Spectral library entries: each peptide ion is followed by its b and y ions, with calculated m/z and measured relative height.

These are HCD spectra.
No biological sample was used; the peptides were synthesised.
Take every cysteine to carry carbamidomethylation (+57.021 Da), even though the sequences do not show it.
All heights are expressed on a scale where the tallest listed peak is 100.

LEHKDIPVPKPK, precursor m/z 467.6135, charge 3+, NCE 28
x=147.113 y=1 (y1)
x=235.160 y=9 (y4++)
x=243.134 y=6 (b2)
x=244.166 y=33 (y2)
x=312.161 y=3 (b5++)
x=333.221 y=16 (y6++)
x=368.703 y=14 (b6++)
x=372.261 y=2 (y3)
x=380.193 y=3 (b3)
x=389.763 y=2 (y7++)
x=417.229 y=27 (b7++)
x=466.764 y=37 (b8++)
x=469.313 y=100 (y4)
x=508.288 y=2 (b4)
x=511.324 y=2 (y9++)
x=568.382 y=7 (y5)
x=579.338 y=1 (b10++)
x=579.853 y=17 (y10++)
x=623.315 y=13 (b5)
x=644.375 y=4 (y11++)
x=665.434 y=23 (y6)
x=736.399 y=23 (b6)
x=778.519 y=1 (y7)
x=833.452 y=1 (b7)
x=893.545 y=1 (y8)
x=932.520 y=3 (b8)
x=1021.640 y=1 (y9)

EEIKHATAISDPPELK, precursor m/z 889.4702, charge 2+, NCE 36
x=147.113 y=4 (y1)
x=259.092 y=10 (b2)
x=260.197 y=7 (y2)
x=372.177 y=1 (b3)
x=389.239 y=1 (y3)
x=486.292 y=13 (y4)
x=571.309 y=1 (y11++)
x=583.345 y=100 (y5)
x=708.367 y=5 (b6)
x=809.415 y=1 (b7)
x=880.452 y=2 (b8)
x=993.536 y=4 (b9)
x=1070.573 y=1 (y10)
x=1141.610 y=2 (y11)
x=1195.595 y=8 (b11)
x=1278.669 y=2 (y12)

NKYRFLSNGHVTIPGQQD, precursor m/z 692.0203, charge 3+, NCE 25
x=134.045 y=12 (y1)
x=136.074 y=6 (imm. Y)
x=262.103 y=23 (y2)
x=544.236 y=34 (y5)
x=562.310 y=2 (b4)
x=609.312 y=11 (b10++)
x=657.320 y=4 (y6)
x=658.847 y=23 (b11++)
x=683.341 y=12 (y13++)
x=709.370 y=36 (b12++)
x=709.378 y=36 (b5)
x=765.912 y=100 (b13++)
x=814.439 y=9 (b14++)
x=842.950 y=21 (b15++)
x=906.979 y=53 (b16++)
x=971.008 y=3 (b17++)

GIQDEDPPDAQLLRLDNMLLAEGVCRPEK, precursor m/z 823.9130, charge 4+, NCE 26
x=147.113 y=2 (y1)
x=171.113 y=15 (b2)
x=187.108 y=1 (y3++)
x=299.171 y=19 (b3)
x=373.208 y=2 (y3)
x=414.198 y=7 (b4)
x=423.219 y=3 (y7++)
x=487.740 y=2 (y8++)
x=523.258 y=3 (y9++)
x=529.309 y=1 (y4)
x=543.241 y=8 (b5)
x=579.800 y=3 (y10++)
x=634.329 y=1 (y16+++)
x=636.342 y=1 (y11++)
x=658.268 y=9 (b6)
x=672.024 y=1 (y17+++)
x=689.340 y=3 (y5)
x=701.863 y=1 (y12++)
x=752.405 y=1 (y19+++)
x=758.884 y=2 (y13++)
x=776.084 y=3 (y20+++)
x=788.408 y=2 (y6)
x=814.426 y=2 (y21+++)
x=816.398 y=1 (y14++)
x=831.428 y=2 (b15++)
x=845.430 y=6 (y7)
x=846.777 y=10 (y22+++)
x=879.128 y=100 (y23+++)
x=917.470 y=18 (y24+++)
x=960.484 y=7 (y25+++)
x=974.472 y=5 (y8)
x=998.827 y=14 (y26+++)
x=1041.513 y=4 (y27+++)
x=1045.510 y=5 (y9)
x=1158.594 y=2 (y10)
x=1163.622 y=1 (y20++)
x=1269.662 y=1 (y22++)
x=1318.188 y=1 (y23++)

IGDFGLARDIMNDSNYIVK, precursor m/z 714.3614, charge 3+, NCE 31
x=147.113 y=21 (y1)
x=171.113 y=28 (b2)
x=246.181 y=33 (y2)
x=286.140 y=59 (b3)
x=359.265 y=11 (y3)
x=433.208 y=3 (b4)
x=473.243 y=7 (b9++)
x=490.230 y=7 (b5)
x=522.329 y=3 (y4)
x=636.372 y=3 (y5)
x=723.404 y=22 (y6)
x=734.367 y=6 (y12++)
x=769.885 y=20 (y13++)
x=826.427 y=16 (y14++)
x=838.430 y=10 (y7)
x=854.938 y=69 (y15++)
x=928.472 y=48 (y16++)
x=945.479 y=16 (b9)
x=952.473 y=26 (y8)
x=985.986 y=40 (y17++)
x=1014.496 y=100 (y18++)
x=1058.563 y=12 (b10)
x=1083.514 y=9 (y9)

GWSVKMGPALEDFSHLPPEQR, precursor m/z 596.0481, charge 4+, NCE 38
x=175.119 y=8 (y1)
x=244.108 y=14 (b2)
x=303.178 y=16 (y2)
x=313.666 y=7 (y5++)
x=432.220 y=1 (y3)
x=438.738 y=1 (y7++)
x=452.218 y=2 (y11+++)
x=457.731 y=12 (b9++)
x=529.273 y=10 (y4)
x=626.326 y=100 (y5)
x=677.823 y=1 (y11++)
x=734.365 y=3 (y12++)
x=739.410 y=16 (y6)
x=746.365 y=3 (b7)
x=818.410 y=1 (y14++)
x=843.418 y=1 (b8)
x=846.921 y=2 (y15++)
x=876.469 y=6 (y7)
x=912.441 y=1 (y16++)
x=914.455 y=23 (b9)
x=963.501 y=6 (y8)
x=1110.569 y=4 (y9)
x=1225.596 y=2 (y10)
x=1354.639 y=1 (y11)